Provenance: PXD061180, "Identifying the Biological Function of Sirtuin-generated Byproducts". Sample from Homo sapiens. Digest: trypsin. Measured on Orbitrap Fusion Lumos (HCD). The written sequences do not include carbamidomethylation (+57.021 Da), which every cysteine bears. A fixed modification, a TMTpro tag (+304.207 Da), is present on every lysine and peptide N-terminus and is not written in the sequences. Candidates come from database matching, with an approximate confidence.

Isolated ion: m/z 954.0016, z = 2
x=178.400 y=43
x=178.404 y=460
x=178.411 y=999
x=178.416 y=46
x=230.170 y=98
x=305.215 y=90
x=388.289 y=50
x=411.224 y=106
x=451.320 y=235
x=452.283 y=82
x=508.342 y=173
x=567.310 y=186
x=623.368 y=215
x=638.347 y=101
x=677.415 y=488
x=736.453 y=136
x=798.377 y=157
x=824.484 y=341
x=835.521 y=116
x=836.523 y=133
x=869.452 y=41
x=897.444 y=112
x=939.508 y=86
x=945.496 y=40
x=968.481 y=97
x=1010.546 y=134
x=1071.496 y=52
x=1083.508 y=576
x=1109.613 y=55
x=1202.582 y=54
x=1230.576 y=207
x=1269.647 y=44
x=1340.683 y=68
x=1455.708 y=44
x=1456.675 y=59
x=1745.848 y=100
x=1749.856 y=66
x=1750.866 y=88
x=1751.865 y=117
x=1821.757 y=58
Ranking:
1. FDACVADFPEK: 99%
Elemental formula: C74[13C]14H133N15[15N]4O25S | Theoretical neutral mass: 1905.9792 Da | Bonds covered: 9 of 10 | From protein: Sorting nexin-17 (SNX17, Q15036) | Observed mass: 1905.989 Da
Explained peaks: tag ion 305.22 | y1 451.32 | b1 452.28 | b2 567.31 | b3 638.35 | y3 677.42 | b4 798.38 | y4 824.48 | a5 869.45 | b5 897.44 | y5 939.51 | b6 968.48 | y6 1010.55 | b7 1083.51 | y7 1109.61 | a8 1202.58 | b8 1230.58 | y8 1269.65 | y9 1340.68 | y10 1455.71 | b10 1456.68